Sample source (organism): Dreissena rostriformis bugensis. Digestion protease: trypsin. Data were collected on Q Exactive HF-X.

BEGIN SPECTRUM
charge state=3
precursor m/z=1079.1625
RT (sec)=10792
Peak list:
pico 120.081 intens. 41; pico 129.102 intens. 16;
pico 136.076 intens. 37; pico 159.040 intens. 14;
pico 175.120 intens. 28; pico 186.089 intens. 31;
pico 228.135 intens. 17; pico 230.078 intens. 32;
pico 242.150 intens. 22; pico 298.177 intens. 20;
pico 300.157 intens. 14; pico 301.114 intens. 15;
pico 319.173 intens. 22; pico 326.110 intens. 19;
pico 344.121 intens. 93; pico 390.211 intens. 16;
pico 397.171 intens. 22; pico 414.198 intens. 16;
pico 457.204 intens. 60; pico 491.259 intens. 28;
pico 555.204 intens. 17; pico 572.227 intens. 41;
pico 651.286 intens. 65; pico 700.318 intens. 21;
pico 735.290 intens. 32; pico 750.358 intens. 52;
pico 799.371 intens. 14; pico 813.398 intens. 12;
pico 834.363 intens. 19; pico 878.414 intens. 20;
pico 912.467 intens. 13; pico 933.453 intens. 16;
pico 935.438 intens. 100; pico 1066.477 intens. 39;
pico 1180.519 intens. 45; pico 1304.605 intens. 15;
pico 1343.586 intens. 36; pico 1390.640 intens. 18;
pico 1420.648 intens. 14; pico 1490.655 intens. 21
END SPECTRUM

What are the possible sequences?
(carb)-DANLDYVVEYAHQALFYNMGQVC(cam)TAGSR
Conf.: probable

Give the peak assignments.
y9 935.438 | b3 344.121 | y6 651.286 | b4 457.204 | y7 750.358 | y11 1180.519 | imm F 120.081 | b5 572.227 | y10 1066.477 | imm Y 136.076 | y12 1343.586 | b6 735.290 | b2 230.078 | int(AN) 186.089 | y1 175.120 | y5 491.259 | y3 319.173 | y13 1490.655 | y8 878.414 | b7 834.363 | b3-H2O 326.110 | b5-NH3 555.204 | int(NL) 228.135 | y4 390.211 | int(ANLD) 414.198 | b1 159.040

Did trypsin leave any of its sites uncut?
There are none.

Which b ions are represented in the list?
b1, b2, b3, b4, b5, b6 and b7.